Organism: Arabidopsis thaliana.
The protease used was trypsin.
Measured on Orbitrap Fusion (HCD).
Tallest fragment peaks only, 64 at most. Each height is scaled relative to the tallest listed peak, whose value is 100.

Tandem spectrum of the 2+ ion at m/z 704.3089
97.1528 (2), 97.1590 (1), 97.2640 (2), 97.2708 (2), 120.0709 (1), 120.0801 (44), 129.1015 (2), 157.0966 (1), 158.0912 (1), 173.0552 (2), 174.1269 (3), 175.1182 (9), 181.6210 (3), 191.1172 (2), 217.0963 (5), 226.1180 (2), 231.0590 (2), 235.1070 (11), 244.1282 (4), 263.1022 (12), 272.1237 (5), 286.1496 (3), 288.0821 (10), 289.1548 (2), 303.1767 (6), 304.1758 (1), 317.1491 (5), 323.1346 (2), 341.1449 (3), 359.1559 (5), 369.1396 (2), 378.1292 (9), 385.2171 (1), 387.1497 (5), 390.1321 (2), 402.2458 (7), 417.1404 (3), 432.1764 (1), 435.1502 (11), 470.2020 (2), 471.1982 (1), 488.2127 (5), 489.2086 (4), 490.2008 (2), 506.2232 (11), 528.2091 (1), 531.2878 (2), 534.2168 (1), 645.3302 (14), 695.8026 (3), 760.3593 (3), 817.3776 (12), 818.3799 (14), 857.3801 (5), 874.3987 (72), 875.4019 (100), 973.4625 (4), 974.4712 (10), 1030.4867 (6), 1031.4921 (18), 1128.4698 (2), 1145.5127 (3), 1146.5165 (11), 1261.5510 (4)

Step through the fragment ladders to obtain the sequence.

Neutral precursor mass: 1406.603 Da, from m/z 704.3089 at charge 2+.

Starting from water plus a proton (19.018), the y series reads from the C-terminus:
y1 175.1182: +156.1004 = R
y2 303.1767: +128.0585 = Q
y3 402.2458: +99.0691 = V
y4 531.2878: +129.0420 = E
y5 645.3302: +114.0424 = N
y6 760.3593: +115.0291 = D
y7 817.3776: +57.0183 = G
y8 874.3987: +57.0211 = G
y9 973.4625: +99.0638 = V
y10 1030.4867: +57.0242 = G
y11 1145.5127: +115.0260 = D
Last y -> MH+ (whole peptide): 262.10 = tentatively D + F, or M + M, order unknown

The b ions, taken from the N-terminus, build up from a proton (1.007):
b2 263.1022: +262.0949 = tentatively D + F, or M + M, order unknown
b3 378.1292: +115.0270 = D
b4 435.1502: +57.0210 = G
b5 534.2168: +99.0666 = V

Partial sequence: <gap 262.0949>DGVGGDNEVQR.

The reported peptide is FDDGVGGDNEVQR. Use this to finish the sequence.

The gap of 262.0949 is FD, calculated 262.095.
Peptide mass: 1406.606 Da (calculated).

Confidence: almost certain, 99%
Annotated peaks: 175.1182 [y1+ +R]; 303.1767 [y2+ +Q]; 402.2458 [y3+ +V]; 531.2878 [y4+ +E]; 645.3302 [y5+ +N]; 760.3593 [y6+ +D]; 817.3776 [y7+ +G]; 874.3987 [y8+ +G]; 973.4625 [y9+ +V]; 1030.4867 [y10+ +G]; 1145.5127 [y11+ +D]; 263.1022 [b2+ +FD]; 378.1292 [b3+ +D]; 435.1502 [b4+ +G]; 534.2168 [b5+ +V]; 158.0912 [y1-NH3+]; 286.1496 [y2-NH3+]; 385.2171 [y3-NH3+]; 857.3801 [y8-NH3+]; 417.1404 [b4-H2O+]; 235.1070 [a2+]; 506.2232 [a5+]; 695.8026 [parent-NH3++]; 129.1015 [internal-GV-CO]; 157.0966 [internal-GV]; 173.0552 [internal-DG]; 231.0590 [internal-DD]; 272.1237 [internal-DGV]; 288.0821 [internal-DDG]; 387.1497 [internal-DDGV]; 120.0801 [immonium F]